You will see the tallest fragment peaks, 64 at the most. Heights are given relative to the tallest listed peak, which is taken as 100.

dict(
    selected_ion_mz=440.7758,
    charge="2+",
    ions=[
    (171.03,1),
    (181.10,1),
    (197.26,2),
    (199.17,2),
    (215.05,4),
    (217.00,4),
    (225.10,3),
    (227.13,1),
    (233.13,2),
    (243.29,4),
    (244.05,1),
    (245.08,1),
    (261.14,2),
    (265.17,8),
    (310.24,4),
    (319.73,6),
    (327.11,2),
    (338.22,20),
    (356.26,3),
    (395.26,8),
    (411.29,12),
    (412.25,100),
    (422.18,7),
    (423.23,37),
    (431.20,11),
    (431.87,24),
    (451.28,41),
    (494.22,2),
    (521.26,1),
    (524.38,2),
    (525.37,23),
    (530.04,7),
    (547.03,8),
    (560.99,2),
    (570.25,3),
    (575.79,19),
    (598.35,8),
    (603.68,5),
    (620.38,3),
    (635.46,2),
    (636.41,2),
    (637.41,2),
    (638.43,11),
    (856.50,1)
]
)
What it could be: {"ELLIFNK[+4.0251]": "almost certain"}
Mods: a SILAC label on K7
Elemental formula: C42H65[2H]4N9O11
Calculated monoisotopic mass: 879.5368 Da
Share of listed intensity explained: 63%
Cleavages seen: 4 of 6
Protein's organism: Homo sapiens
Neutral mass: 879.537 Da
Order not shown by the fragments: E1-L2, N6-K7
What each peak is: 225.10 b(2)-H2O, 243.29 b(2), 265.17 y(2), 319.73 y(5)(2+), 338.22 b(3)-H2O, 356.26 b(3), 395.26 y(3)-NH3, 412.25 y(3), 431.87 precursor-H2O(2+), 451.28 b(4)-H2O, 525.37 y(4), 598.35 b(5)-H2O, 620.38 y(5)-H2O, 638.43 y(5)

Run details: This one is from Homo sapiens. Sample conditions: strain: Flp-In T-REx 293; material: cells; time: 3 h induction. Digestion: trypsin. Recorded on LTQ Orbitrap Elite. Low-resolution MS/MS; allow 0.5 m/z on fragment masses.